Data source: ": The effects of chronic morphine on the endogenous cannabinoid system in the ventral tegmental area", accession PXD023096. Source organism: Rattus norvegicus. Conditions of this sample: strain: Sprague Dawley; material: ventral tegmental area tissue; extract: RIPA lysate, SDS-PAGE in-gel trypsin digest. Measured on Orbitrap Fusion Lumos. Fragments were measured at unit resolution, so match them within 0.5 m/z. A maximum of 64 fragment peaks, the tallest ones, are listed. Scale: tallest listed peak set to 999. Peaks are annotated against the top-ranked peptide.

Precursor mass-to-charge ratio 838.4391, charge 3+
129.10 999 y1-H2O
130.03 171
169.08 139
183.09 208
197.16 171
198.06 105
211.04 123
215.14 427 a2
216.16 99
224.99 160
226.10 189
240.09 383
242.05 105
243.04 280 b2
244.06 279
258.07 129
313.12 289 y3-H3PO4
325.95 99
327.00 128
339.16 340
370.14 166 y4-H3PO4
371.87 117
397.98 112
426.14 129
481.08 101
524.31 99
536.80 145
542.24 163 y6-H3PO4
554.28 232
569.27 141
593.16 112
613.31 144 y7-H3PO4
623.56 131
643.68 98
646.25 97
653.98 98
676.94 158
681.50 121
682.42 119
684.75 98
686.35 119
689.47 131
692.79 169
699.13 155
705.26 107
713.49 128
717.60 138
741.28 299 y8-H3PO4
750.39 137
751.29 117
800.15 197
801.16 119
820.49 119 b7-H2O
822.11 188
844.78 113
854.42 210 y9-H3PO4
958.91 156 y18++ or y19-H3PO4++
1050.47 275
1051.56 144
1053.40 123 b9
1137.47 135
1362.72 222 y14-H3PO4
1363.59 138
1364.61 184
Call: ELEKPIQSKPQSPVIQATAGS[+79.9663]PK (prob. 95%)
Chemical formula: C107H182N29O38P
Monoisotopic mass: 2512.2938 Da
Precursor error: +0.7 ppm
Protein match: Brefeldin A-inhibited guanine nucleotide-exchange protein 2 (Arfgef2, Q7TSU1)
Protein positions: 207-229
Taxon: Rattus norvegicus
Observed mass: 2512.295 Da